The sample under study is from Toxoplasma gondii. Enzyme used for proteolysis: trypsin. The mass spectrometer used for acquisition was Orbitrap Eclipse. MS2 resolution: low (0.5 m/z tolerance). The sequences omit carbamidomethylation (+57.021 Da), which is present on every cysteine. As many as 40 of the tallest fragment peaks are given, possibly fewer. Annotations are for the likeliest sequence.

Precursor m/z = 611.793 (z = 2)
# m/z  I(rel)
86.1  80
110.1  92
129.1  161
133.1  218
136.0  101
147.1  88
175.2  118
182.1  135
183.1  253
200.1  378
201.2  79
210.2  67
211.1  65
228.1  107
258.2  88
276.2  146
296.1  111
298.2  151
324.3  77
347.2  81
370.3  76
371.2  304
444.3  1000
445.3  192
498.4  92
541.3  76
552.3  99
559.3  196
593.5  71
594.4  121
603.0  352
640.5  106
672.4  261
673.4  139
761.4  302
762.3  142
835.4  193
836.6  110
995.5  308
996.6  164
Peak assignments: {"y1 +K": 147.1, "y2 +E": 276.2, "y3 +A": 347.2, "y4 +P": 444.3, "y5 +D": 559.3, "y6 +L": 672.4, "y7 +Y": 835.4, "y8 +C": 995.5, "y8++": 498.4, "b2 +QV": 228.1, "y1-H2O": 129.1, "y2-H2O": 258.2, "y5-H2O": 541.3, "b2-H2O": 210.2, "b3-H2O": 370.3, "b3-NH3": 371.2, "b6-H2O": 761.4, "a2": 200.1, "parent-H2O++": 603.0, "immonium L/I": 86.1, "immonium Y": 136.0, "y4 isotope": 445.3, "y6 isotope": 673.4, "y7 isotope": 836.6, "y8 isotope": 996.6}
ID: QVCYLDPAEK, probability 99%
Chemical formula: C53H83N13O18S
Calculated mass: 1221.5700 Da
Intensity explained: 73%
Taxon: Toxoplasma gondii
Measured neutral mass: 1221.571 Da
Residues the ladder does not order: Q1-V2